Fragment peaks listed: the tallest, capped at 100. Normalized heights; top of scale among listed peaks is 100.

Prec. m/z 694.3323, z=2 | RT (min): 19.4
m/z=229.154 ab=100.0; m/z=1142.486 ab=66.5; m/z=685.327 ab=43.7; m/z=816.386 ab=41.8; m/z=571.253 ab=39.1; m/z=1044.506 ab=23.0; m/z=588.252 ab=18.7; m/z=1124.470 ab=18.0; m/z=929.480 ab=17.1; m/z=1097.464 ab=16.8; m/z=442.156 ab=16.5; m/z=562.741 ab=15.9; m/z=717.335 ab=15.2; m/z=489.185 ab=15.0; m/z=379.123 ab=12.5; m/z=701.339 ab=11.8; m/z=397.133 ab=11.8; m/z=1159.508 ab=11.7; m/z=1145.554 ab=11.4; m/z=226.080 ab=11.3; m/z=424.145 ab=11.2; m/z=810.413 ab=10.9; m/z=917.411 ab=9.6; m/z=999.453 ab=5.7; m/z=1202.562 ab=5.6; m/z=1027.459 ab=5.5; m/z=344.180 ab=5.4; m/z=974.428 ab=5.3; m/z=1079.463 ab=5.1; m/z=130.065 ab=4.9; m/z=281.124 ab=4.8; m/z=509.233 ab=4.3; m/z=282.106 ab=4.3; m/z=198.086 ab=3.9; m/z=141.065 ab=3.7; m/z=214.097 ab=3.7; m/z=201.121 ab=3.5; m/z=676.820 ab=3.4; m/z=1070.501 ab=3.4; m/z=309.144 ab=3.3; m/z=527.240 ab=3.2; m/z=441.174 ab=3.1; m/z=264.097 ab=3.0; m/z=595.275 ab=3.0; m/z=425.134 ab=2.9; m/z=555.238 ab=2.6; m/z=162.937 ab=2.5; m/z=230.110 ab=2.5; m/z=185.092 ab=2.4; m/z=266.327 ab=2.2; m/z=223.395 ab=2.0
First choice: [+57.0215]-QGTDIVRGC[+57.0215]DPL 0.30
Observed mass: 1386.650 Da
Fragment matches:
229.154,y(2) +PL
344.180,y(3) +D
717.335,y(6) +RGC[+57.0215]
816.386,y(7) +V
929.480,y(8) +I
1044.506,y(9) +D
1145.554,y(10) +T
1202.562,y(11) +G
1159.508,b(10)
226.080,b(2)-NH3
441.174,b(4)-H2O
442.156,b(4)-NH3
555.238,b(5)-NH3
810.413,b(7)-NH3
1027.459,b(9)-NH3
1142.486,b(10)-NH3
571.253,b(10)-H2O++
685.327,prec-H2O++
489.185,RGC[+57.0215]D internal

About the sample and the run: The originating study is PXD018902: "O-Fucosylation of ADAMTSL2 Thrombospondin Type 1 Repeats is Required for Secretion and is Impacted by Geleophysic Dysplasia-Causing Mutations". The origin of the sample is Mus musculus. Digestion: chymotrypsin. Fragmentation by HCD; spectra measured on Q Exactive.